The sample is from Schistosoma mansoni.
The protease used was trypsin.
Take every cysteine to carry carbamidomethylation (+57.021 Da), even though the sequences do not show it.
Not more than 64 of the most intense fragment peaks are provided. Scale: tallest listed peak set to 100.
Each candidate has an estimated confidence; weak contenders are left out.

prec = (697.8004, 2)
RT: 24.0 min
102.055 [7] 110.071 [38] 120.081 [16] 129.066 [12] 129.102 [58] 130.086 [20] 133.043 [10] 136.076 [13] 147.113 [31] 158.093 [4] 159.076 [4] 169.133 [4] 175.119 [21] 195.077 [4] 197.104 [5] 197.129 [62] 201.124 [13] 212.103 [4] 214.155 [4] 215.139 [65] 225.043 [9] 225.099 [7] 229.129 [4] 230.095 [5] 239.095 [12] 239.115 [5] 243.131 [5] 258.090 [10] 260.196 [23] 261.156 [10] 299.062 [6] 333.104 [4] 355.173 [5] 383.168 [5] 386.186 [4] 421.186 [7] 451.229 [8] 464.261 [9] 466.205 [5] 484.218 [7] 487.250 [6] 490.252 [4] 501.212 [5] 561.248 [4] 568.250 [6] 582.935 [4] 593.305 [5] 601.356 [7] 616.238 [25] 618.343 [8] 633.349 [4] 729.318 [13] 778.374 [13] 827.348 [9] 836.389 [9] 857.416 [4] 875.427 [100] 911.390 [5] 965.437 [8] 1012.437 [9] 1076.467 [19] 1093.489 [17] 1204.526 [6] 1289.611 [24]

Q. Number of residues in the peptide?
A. Residues: 12.

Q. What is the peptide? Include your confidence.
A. SASHTVEDFCNK (prob. 0.99)

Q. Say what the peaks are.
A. [(147.113, "y1"), (261.156, "y2"), (421.186, "y3"), (568.250, "y4"), (911.390, "y7"), (1012.437, "y8"), (159.076, "b2"), (383.168, "b4"), (484.218, "b5"), (827.348, "b8"), (129.102, "y1-18"), (130.086, "y1-17"), (466.205, "b5-18"), (616.238, "b11-17^2"), (355.173, "a4"), (102.055, "Imm-E"), (110.071, "Imm-H"), (120.081, "Imm-F"), (133.043, "Imm-C(cam)")]

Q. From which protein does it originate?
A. Developmentally-regulated GTP-binding protein 1 (A0A3Q0KT52), residues 327 to 338.

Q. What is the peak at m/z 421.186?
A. m/z 421.186 is y3: the last 3 residues (CNK), charge 1+.

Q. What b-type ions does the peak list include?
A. b2, b4, b5 and b8.

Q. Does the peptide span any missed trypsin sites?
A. No missed cleavages.